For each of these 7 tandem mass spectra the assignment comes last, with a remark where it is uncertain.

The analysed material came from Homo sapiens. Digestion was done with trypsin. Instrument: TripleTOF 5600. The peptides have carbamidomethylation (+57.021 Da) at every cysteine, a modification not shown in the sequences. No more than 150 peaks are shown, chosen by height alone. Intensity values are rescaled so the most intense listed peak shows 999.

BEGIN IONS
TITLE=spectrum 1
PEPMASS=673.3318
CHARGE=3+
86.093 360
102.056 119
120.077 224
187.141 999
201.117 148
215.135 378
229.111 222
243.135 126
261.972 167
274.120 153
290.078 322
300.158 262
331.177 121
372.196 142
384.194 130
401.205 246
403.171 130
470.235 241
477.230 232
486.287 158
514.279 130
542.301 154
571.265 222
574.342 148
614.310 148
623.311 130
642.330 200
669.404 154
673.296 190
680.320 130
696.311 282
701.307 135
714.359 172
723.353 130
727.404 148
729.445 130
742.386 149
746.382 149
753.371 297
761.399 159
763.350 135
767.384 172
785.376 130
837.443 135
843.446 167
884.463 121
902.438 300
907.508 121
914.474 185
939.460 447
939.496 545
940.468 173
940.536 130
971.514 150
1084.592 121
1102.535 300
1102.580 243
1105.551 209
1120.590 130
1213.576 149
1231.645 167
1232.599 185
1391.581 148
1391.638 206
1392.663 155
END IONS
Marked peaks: 614.31 y5; 939.46 y8; 470.24 y8 2+; 1102.54 y9; 1391.58 y11; 696.31 y11 2+; 902.44 y15 2+; 215.14 b2; 401.21 b4; 514.28 b5; 331.18 y3-H2O; 1213.58 y10-H2O; 187.14 a2; 300.16 int. LAD; 102.06 immonium E; 940.47 y8 M+1
Matches:
1) TLADIICEYPDIHQSSR: 0.90
Cleavages seen: 7 of 16; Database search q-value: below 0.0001; Organism: Homo sapiens

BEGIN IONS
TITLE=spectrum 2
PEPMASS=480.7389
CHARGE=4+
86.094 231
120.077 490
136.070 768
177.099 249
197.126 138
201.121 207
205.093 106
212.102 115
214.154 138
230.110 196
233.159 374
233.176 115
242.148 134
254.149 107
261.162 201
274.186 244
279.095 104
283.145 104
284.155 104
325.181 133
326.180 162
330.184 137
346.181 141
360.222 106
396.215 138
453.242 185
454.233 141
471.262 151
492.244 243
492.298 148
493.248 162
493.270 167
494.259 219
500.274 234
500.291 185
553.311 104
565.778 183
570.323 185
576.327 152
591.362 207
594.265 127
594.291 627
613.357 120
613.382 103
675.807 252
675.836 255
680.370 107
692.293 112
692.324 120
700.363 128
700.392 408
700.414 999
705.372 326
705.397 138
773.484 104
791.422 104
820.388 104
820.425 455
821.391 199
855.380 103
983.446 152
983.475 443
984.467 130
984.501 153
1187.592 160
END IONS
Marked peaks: 576.33 y4; 705.37 y5; 820.39 y6; 983.48 y7; 492.24 y7 2+; 565.78 y8 2+; 594.29 y9 2+; 675.81 y10 2+; 242.15 b2; 471.26 b4; 570.32 b5; 325.18 b3-H2O; 453.24 b4-H2O; 454.23 b4-NH3; 214.15 a2; 86.09 immonium L/I
Matches:
1) QITQVYGFYDECLRK: 0.99
Cleavages seen: 9 of 14; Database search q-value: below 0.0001

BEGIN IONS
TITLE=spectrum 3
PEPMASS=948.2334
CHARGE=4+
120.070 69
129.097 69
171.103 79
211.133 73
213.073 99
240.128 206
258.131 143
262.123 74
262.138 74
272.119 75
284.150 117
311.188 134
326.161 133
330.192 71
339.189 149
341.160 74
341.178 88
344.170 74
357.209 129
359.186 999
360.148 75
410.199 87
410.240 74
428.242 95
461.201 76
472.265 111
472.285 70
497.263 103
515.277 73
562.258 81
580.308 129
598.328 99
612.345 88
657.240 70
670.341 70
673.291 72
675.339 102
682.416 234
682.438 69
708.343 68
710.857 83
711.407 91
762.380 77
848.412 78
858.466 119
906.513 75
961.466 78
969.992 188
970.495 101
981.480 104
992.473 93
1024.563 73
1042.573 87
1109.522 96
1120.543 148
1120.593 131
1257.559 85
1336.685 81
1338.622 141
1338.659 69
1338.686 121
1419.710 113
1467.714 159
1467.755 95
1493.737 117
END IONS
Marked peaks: 262.14 y2; 359.19 y3; 472.29 y4; 682.42 y6; 410.24 y7 2+; 906.51 y8; 1338.66 y12; 1467.71 y13; 848.41 y15 2+; 1120.54 y21 2+; 357.21 b4; 428.24 b5; 515.28 b6; 858.47 b9; 1336.69 b13; 341.18 y3-H2O; 961.47 y18-NH3 2+; 497.26 b6-H2O; 598.33 b7-H2O; 711.41 b8-H2O; 1419.71 b14-H2O
Matches:
1) VASVASTLETTFETISTLSGVDLENGTCSHPLIPDK: 0.90
Cleavages seen: 15 of 35; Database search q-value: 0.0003; Organism: Homo sapiens

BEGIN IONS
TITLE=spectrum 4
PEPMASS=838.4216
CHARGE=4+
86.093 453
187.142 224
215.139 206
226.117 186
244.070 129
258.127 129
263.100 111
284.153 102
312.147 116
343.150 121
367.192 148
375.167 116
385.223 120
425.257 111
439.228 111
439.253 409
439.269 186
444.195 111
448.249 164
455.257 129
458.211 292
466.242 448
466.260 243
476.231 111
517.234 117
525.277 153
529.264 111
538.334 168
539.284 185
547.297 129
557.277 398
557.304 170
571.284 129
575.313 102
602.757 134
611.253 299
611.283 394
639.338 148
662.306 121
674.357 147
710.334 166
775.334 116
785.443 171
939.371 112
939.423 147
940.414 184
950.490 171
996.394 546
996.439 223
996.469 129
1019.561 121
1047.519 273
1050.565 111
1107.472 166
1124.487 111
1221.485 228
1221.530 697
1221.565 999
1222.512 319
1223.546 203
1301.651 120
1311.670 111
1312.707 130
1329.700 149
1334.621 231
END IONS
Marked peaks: 466.24 y4; 939.37 y9; 996.39 y10; 1221.53 y12; 611.25 y12 2+; 1334.62 y13; 215.14 b2; 375.17 b3; 602.76 y12-NH3 2+; 458.21 b4-H2O; 557.28 b5-H2O; 187.14 a2; 439.25 int. PLID; 86.09 immonium L/I
Matches:
1) TICTVPLIDVINGNTYEIIPQGGGDEDGYAR: 0.60

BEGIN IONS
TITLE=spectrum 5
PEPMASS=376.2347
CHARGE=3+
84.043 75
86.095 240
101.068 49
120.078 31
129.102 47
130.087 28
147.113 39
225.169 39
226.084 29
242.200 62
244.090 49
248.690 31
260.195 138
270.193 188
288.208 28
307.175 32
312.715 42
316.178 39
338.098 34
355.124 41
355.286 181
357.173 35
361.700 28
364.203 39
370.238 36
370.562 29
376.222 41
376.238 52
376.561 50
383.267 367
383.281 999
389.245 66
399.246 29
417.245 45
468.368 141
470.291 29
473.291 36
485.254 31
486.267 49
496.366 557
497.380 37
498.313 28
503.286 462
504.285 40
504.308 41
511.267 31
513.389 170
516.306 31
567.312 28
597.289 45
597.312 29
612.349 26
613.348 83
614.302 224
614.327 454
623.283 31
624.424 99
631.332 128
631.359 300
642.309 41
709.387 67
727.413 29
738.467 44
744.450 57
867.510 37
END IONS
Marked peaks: 147.11 y1; 260.20 y2; 389.25 y3; 503.29 y4; 631.33 y5; 316.18 y5 2+; 270.19 b2; 383.28 b3; 496.37 b4; 248.69 b4 2+; 624.42 b5; 312.72 b5 2+; 738.47 b6; 867.51 b7; 129.10 y1-H2O; 130.09 y1-NH3; 486.27 y4-NH3; 614.33 y5-NH3; 307.18 y5-H2O 2+; 727.41 y6-NH3; 364.20 y6-NH3 2+; 242.20 a2; 355.29 a3; 468.37 a4; 370.24 prec-H2O 3+; 370.56 prec-NH3 3+; 376.24 prec 3+; 86.10 immonium L/I; 504.29 y4 M+1
Matches:
1) RLLLQNELK: 0.99
Cleavages seen: 7 of 8; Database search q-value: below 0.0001; Organism: Homo sapiens

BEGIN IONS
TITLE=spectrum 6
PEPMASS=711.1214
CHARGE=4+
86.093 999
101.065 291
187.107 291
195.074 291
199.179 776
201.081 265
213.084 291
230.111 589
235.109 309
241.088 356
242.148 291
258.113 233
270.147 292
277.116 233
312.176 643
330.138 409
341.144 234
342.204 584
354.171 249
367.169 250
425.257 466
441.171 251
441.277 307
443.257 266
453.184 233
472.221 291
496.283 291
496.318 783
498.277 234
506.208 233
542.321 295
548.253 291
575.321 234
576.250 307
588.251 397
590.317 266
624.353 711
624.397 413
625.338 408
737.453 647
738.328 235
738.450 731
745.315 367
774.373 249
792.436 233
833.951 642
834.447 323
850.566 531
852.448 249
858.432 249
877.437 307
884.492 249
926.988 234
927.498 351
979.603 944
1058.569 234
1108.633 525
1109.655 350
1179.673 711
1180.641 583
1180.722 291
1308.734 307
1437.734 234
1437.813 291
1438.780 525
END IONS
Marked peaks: 312.18 y2; 425.26 y3; 624.35 y5; 737.45 y6; 1108.63 y9; 1179.67 y10; 590.32 y10 2+; 1437.73 y12; 926.99 y16 2+; 342.20 b3; 441.28 b4; 542.32 b5; 199.18 a2; 927.50 y16 2+ M+1
Matches:
1) LLDVTCSSLSVTQEEAEELLQALHR: 0.90
Cleavages seen: 11 of 24; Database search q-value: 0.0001; Organism: Homo sapiens

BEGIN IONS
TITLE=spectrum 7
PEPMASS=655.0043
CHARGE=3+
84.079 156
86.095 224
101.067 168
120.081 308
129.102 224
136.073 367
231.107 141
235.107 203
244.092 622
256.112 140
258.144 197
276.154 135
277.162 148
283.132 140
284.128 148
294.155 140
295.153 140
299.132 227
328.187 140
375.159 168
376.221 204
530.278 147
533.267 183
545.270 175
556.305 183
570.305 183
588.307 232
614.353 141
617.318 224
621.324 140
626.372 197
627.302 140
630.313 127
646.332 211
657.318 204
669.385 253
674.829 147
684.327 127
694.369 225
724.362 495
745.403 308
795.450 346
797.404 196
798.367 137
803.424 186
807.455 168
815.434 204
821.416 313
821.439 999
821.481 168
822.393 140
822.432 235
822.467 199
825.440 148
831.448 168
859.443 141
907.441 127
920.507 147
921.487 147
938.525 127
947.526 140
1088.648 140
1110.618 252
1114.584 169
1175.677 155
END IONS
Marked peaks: 276.15 y2; 627.30 y5; 724.36 y6; 821.42 y7; 745.40 y13 2+; 244.09 b3; 129.10 y1-H2O; 258.14 y2-H2O; 294.16 int. VGH; 376.22 int. VYI; 86.10 immonium L/I; 120.08 immonium F; 136.07 immonium Y
Matches:
1) AGDMVYIVGHVPPGFFEK: 0.90
Cleavages seen: 6 of 17; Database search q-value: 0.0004; Organism: Homo sapiens